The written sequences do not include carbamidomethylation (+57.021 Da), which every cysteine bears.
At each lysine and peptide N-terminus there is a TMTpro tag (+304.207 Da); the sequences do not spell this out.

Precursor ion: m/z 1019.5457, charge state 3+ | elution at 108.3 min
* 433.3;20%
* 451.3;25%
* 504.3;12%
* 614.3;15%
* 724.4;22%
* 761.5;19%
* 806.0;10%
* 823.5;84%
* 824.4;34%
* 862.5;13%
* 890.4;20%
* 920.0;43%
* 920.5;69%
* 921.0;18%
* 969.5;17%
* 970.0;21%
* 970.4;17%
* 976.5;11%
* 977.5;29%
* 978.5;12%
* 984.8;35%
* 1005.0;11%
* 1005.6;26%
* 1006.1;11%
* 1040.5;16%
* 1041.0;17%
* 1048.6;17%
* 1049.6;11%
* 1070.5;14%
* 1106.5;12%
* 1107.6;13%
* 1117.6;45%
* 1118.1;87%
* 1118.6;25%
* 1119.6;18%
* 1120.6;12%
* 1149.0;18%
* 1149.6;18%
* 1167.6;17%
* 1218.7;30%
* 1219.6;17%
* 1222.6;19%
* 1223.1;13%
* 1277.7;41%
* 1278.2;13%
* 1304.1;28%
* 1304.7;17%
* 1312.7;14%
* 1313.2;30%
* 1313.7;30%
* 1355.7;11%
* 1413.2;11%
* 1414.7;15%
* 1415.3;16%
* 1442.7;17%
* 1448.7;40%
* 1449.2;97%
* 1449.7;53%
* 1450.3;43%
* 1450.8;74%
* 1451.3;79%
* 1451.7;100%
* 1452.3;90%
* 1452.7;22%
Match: QAGYVPGEQIGLALDVAASEFYK plus a sodium ion in place of a proton (+21.982 Da), site not determined (0.90)
From protein: Enolase (eno, A0A291Q9C5) | Species: Streptomyces formicae | Precursor neutral mass: 3055.615 Da
Peak labels:
ion	m/z
y10-NH3	1451.7
b5	823.5
y10-H2O	1450.8
b6	920.5
y18++	1117.6
b15++	920.0
b5 M+1	824.4
y8	1218.7
y5 or b7	977.5
y1	451.3
b4	724.4
y4	890.4
b1	433.3
y3	761.5
y7	1119.6
y6	1048.6
y8 M+1	1219.6
y19++	1167.6
b16++	969.5
y16++ or b18++	1040.5
y2	614.3
y22++	1312.7
b8	1106.5
b2	504.3
y7 M+1	1120.6
b17++	1005.0
y9	1355.7
y6 M+1	1049.6

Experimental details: Source species: Streptomyces formicae. Recorded for this sample: material: whole-cell biomass; medium: SFM agar; time: 5 days growth. Digestion was done with trypsin. MS instrument: Orbitrap Eclipse | fragmentation: CID. Fragment m/z values are accurate only to about 0.5.